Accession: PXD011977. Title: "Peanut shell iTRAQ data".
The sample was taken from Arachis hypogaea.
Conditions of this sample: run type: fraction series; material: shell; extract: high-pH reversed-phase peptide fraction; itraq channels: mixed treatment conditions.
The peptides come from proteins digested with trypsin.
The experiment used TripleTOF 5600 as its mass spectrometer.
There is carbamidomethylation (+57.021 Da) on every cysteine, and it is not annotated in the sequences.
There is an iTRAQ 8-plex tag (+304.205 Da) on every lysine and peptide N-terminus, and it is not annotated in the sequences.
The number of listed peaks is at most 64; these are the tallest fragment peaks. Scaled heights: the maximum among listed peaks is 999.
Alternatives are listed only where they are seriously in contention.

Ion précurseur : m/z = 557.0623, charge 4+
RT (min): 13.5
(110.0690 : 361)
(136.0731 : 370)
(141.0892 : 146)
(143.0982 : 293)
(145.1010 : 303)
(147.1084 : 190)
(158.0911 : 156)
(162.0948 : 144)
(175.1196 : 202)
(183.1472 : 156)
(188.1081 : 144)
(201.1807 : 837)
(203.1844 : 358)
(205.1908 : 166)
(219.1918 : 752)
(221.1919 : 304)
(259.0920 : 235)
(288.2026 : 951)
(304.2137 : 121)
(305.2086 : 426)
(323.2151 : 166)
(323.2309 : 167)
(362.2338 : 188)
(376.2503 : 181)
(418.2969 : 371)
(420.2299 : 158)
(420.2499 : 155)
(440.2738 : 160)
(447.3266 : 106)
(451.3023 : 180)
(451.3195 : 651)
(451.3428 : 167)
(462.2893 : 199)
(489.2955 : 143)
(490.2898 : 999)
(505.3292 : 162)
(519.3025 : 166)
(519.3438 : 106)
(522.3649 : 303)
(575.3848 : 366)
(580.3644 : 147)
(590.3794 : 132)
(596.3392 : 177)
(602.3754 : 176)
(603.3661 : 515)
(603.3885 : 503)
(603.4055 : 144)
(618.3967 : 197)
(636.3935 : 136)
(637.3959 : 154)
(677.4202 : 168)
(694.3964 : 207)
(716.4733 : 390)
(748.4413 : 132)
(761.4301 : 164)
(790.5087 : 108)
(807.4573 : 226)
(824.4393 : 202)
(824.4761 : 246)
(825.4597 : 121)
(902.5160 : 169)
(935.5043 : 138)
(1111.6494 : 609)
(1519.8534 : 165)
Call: LSATANSSPGSGTPLEK - 0.90
Modifications: only the fixed ones
Theoretical neutral mass: 2224.2160 Da
Explained intensity: 10%
Backbone bonds with an ion: 7 of 16
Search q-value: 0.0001
Measured neutral mass: 2224.220 Da
Residues the ladder does not order: A3-T4, N6-T13, P14-L15
Peak identities: 418.2969 [b_1]; 451.3195 [y_1]; 505.3292 [b_2]; 580.3644 [y_2]; 677.4202 [b_4]; 748.4413 [b_5]; 790.5087 [y_4]